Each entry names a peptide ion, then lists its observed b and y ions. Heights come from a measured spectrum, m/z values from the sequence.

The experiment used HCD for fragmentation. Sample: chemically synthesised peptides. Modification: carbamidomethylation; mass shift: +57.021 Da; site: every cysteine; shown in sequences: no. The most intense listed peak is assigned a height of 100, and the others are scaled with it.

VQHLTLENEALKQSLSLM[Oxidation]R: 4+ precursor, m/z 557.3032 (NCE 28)
mz:175.119 ab:5 <y1>
mz:218.123 ab:2 <y3++>
mz:228.134 ab:5 <b2>
mz:261.639 ab:8 <y4++>
mz:290.166 ab:4 <b5++>
mz:322.154 ab:10 <y2>
mz:346.708 ab:2 <b6++>
mz:365.193 ab:12 <b3>
mz:411.229 ab:6 <b7++>
mz:431.239 ab:5 <y11+++>
mz:435.238 ab:18 <y3>
mz:468.251 ab:8 <b8++>
mz:478.277 ab:11 <b4>
mz:489.774 ab:15 <y8++>
mz:522.270 ab:100 <y4>
mz:532.772 ab:10 <b9++>
mz:546.316 ab:20 <y9++>
mz:568.291 ab:2 <b10++>
mz:579.325 ab:20 <b5>
mz:581.834 ab:43 <y10++>
mz:635.354 ab:11 <y5>
mz:646.356 ab:20 <y11++>
mz:692.409 ab:14 <b6>
mz:703.377 ab:36 <y12++>
mz:722.387 ab:21 <y6>
mz:752.910 ab:9 <b13++>
mz:767.898 ab:12 <y13++>
mz:796.426 ab:19 <b14++>
mz:821.452 ab:20 <b7>
mz:824.440 ab:5 <y14++>
mz:850.445 ab:16 <y7>
mz:935.495 ab:9 <b8>
mz:978.540 ab:4 <y8>
mz:1064.537 ab:2 <b9>
mz:1135.574 ab:4 <b10>
mz:1248.658 ab:6 <b11>

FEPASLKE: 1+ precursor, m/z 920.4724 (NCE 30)
mz:276.155 ab:31 <y2>
mz:277.118 ab:13 <b2>
mz:374.171 ab:6 <b3>
mz:389.239 ab:9 <y3>
mz:445.208 ab:6 <b4>
mz:476.271 ab:18 <y4>
mz:532.240 ab:12 <b5>
mz:547.309 ab:3 <y5>
mz:644.361 ab:100 <y6>
mz:645.324 ab:12 <b6>
mz:773.404 ab:5 <y7>

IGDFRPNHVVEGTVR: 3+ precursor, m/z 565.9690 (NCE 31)
mz:171.113 ab:5 <b2>
mz:175.119 ab:12 <y1>
mz:286.140 ab:3 <b3>
mz:375.235 ab:1 <y3>
mz:432.257 ab:25 <y4>
mz:448.751 ab:3 <y8++>
mz:469.236 ab:72 <b8++>
mz:505.773 ab:4 <y9++>
mz:518.770 ab:27 <b9++>
mz:554.299 ab:7 <y10++>
mz:561.299 ab:43 <y5>
mz:568.304 ab:7 <b10++>
mz:589.309 ab:2 <b5>
mz:632.349 ab:4 <y11++>
mz:632.825 ab:5 <b11++>
mz:660.367 ab:100 <y6>
mz:705.884 ab:43 <y12++>
mz:759.436 ab:22 <y7>
mz:763.397 ab:22 <y13++>
mz:791.908 ab:69 <y14++>
mz:800.405 ab:14 <b7>
mz:937.464 ab:20 <b8>
mz:1036.532 ab:1 <b9>
mz:1107.591 ab:2 <y10>

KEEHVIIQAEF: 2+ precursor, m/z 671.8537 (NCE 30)
mz:166.086 ab:70 <y1>
mz:295.129 ab:15 <y2>
mz:312.161 ab:6 <b5++>
mz:366.166 ab:17 <y3>
mz:368.703 ab:19 <b6++>
mz:387.187 ab:6 <b3>
mz:425.245 ab:26 <b7++>
mz:489.274 ab:95 <b8++>
mz:494.225 ab:18 <y4>
mz:524.246 ab:20 <b4>
mz:524.793 ab:100 <b9++>
mz:589.314 ab:58 <b10++>
mz:607.309 ab:8 <y5>
mz:623.315 ab:59 <b5>
mz:720.393 ab:6 <y6>
mz:736.399 ab:83 <b6>
mz:849.483 ab:80 <b7>
mz:977.541 ab:52 <b8>
mz:1048.579 ab:54 <b9>
mz:1177.621 ab:19 <b10>

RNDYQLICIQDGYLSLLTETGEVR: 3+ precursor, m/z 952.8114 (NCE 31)
mz:175.119 ab:25 <y1>
mz:274.187 ab:21 <y2>
mz:275.124 ab:3 <b4++>
mz:339.154 ab:6 <b5++>
mz:386.178 ab:10 <b3>
mz:395.696 ab:3 <b6++>
mz:396.198 ab:3 <y7++>
mz:452.238 ab:7 <b7++>
mz:460.251 ab:17 <y4>
mz:532.253 ab:7 <b8++>
mz:561.299 ab:31 <y5>
mz:677.300 ab:29 <b5>
mz:690.342 ab:31 <y6>
mz:710.338 ab:4 <b11++>
mz:738.849 ab:3 <b12++>
mz:790.384 ab:47 <b6>
mz:791.389 ab:96 <y7>
mz:903.468 ab:89 <b7>
mz:904.473 ab:100 <y8>
mz:920.438 ab:4 <b15++>
mz:1017.557 ab:28 <y9>
mz:1033.522 ab:3 <b17++>
mz:1063.499 ab:27 <b8>
mz:1104.589 ab:69 <y10>
mz:1176.583 ab:22 <b9>
mz:1217.674 ab:38 <y11>
mz:1304.642 ab:13 <b10>
mz:1380.737 ab:6 <y12>
mz:1419.669 ab:10 <b11>
mz:1437.758 ab:13 <y13>
mz:1476.690 ab:15 <b12>
mz:1552.785 ab:10 <y14>
mz:1639.753 ab:6 <b13>
mz:1680.844 ab:4 <y15>

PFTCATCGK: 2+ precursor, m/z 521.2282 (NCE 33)
mz:147.113 ab:36 <y1>
mz:204.134 ab:13 <y2>
mz:245.128 ab:36 <b2>
mz:346.176 ab:9 <b3>
mz:348.644 ab:1 <y6++>
mz:364.165 ab:26 <y3>
mz:399.168 ab:3 <y7++>
mz:465.213 ab:19 <y4>
mz:472.702 ab:2 <y8++>
mz:506.207 ab:3 <b4>
mz:536.250 ab:21 <y5>
mz:678.292 ab:4 <b6>
mz:696.280 ab:33 <y6>
mz:797.328 ab:100 <y7>
mz:944.396 ab:47 <y8>

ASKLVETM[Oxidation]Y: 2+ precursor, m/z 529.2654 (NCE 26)
mz:159.076 ab:13 <b2>
mz:182.081 ab:100 <y1>
mz:287.171 ab:18 <b3>
mz:329.117 ab:77 <y2>
mz:365.211 ab:10 <b7++>
mz:400.255 ab:43 <b4>
mz:430.164 ab:67 <y3>
mz:438.728 ab:32 <b8++>
mz:499.324 ab:97 <b5>
mz:559.207 ab:33 <y4>
mz:628.366 ab:53 <b6>
mz:658.275 ab:13 <y5>
mz:729.414 ab:52 <b7>
mz:771.359 ab:10 <y6>
mz:876.450 ab:78 <b8>
mz:899.454 ab:22 <y7>
mz:986.486 ab:10 <y8>

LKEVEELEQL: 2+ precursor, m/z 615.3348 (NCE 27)
mz:132.102 ab:31 <y1>
mz:242.186 ab:18 <b2>
mz:260.160 ab:53 <y2>
mz:364.695 ab:3 <b6++>
mz:371.229 ab:6 <b3>
mz:389.203 ab:14 <y3>
mz:421.237 ab:9 <b7++>
mz:470.297 ab:26 <b4>
mz:485.758 ab:22 <b8++>
mz:502.287 ab:7 <y4>
mz:549.787 ab:30 <b9++>
mz:599.340 ab:29 <b5>
mz:631.330 ab:5 <y5>
mz:728.383 ab:49 <b6>
mz:760.372 ab:6 <y6>
mz:841.467 ab:76 <b7>
mz:970.509 ab:100 <b8>
mz:1098.568 ab:42 <b9>
mz:1116.578 ab:4 <y9>

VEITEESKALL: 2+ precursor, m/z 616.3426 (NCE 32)
mz:132.102 ab:13 <y1>
mz:229.118 ab:100 <b2>
mz:245.186 ab:9 <y2>
mz:342.202 ab:8 <b3>
mz:443.250 ab:5 <b4>
mz:444.318 ab:8 <y4>
mz:445.745 ab:1 <y8++>
mz:494.253 ab:2 <b9++>
mz:502.287 ab:1 <y9++>
mz:531.350 ab:12 <y5>
mz:572.293 ab:2 <b5>
mz:660.393 ab:11 <y6>
mz:701.335 ab:3 <b6>
mz:788.367 ab:2 <b7>
mz:789.435 ab:16 <y7>
mz:890.483 ab:30 <y8>
mz:916.462 ab:4 <b8>
mz:987.499 ab:19 <b9>
mz:1003.567 ab:14 <y9>
mz:1100.583 ab:4 <b10>
mz:1132.610 ab:3 <y10>